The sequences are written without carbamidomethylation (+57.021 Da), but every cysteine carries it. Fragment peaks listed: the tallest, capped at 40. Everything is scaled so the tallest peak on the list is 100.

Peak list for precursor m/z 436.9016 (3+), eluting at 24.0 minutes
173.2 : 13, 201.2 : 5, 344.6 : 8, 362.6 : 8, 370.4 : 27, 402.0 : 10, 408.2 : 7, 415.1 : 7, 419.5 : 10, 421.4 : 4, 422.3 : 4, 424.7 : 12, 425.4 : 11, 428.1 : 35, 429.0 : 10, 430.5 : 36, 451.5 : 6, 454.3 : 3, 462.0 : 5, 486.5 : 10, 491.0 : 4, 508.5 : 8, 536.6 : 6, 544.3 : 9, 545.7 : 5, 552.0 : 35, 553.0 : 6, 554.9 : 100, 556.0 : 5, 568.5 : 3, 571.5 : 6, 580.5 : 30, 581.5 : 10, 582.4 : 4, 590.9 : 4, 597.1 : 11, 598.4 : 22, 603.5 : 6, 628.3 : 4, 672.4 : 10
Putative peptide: SLHDALKENPGK, probability 0.99
Mods: none; Chemical formula: C56H93N17O19; Backbone bonds with an ion: 5 of 11; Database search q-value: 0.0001; Protein match: Uncharacterized protein (CGI_10004634, K1QL84); Location: 309-320; Taxon: Magallana gigas; Measured neutral mass: 1307.683 Da
Peak annotations: 554.9 [y10++] | 370.4 [y10+++] | 173.2 [a2] | 672.4 [y6] | 486.5 [y9++] | 544.3 [y5] | 415.1 [y4] | 201.2 [b2]

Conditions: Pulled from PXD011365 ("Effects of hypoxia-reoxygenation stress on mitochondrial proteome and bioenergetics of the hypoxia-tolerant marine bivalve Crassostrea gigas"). Material from Magallana gigas was analysed. Sample details: material: gill mitochondria; extract: phosphoprotein-enriched mitochondrial proteins. Digested with trypsin. Acquired with CID fragmentation. Low-resolution MS/MS; allow 0.5 m/z on fragment masses.